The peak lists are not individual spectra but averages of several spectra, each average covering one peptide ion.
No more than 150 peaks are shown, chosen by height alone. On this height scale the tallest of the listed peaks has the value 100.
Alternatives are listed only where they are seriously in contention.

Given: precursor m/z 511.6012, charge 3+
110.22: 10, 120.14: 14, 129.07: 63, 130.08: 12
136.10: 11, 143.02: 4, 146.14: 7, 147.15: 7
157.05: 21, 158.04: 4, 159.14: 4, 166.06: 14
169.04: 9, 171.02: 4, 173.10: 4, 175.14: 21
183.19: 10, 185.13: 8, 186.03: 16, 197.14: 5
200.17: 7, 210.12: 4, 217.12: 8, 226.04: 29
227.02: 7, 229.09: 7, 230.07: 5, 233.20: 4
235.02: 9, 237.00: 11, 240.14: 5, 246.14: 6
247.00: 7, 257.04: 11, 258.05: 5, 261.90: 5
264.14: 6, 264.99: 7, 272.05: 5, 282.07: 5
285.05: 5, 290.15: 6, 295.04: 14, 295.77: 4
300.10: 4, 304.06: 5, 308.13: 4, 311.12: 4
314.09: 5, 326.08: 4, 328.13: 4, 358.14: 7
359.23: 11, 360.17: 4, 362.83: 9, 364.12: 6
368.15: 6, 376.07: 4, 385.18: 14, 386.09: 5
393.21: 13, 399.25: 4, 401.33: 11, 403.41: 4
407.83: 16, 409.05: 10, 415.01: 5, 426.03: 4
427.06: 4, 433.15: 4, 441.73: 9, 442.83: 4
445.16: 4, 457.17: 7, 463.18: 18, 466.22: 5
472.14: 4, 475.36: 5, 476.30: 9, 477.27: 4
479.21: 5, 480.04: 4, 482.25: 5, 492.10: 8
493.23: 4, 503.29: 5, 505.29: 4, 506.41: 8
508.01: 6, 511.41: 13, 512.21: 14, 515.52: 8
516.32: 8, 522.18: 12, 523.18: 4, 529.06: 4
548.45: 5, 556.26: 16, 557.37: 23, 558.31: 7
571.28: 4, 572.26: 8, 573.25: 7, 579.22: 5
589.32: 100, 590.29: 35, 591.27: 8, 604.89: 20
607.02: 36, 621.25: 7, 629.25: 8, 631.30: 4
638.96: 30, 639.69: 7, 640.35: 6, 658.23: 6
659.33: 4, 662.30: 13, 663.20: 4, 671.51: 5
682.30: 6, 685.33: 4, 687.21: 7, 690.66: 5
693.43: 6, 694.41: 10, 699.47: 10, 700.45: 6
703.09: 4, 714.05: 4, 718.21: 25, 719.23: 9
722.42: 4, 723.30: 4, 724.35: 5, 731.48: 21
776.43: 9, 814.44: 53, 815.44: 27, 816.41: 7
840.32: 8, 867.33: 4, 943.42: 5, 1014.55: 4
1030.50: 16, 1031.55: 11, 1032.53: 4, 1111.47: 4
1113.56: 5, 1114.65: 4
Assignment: AGQVM(ox)SEPKPVFAR (high, 99%)
PTMs: oxidation on M5; Cleavages seen: 10 of 13
Annotation: y5 (589.32), b2 (129.07), y7 (814.44), y11^2 (638.96), y7 13C (815.44), y1 (175.14), y13^2 (731.48), y1-18 (157.05), y9 (1030.50), y7^2 (407.83), imm(F) (120.14), y3 (393.21), b3 (257.04), y9 13C (1031.55), y6^2 (359.23), y6-18 (699.47), y2 (246.14), b5 (503.29)

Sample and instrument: This one is from Zea mays. Fragment ions were generated by HCD. The fragment scans are low resolution (about ±0.5 m/z).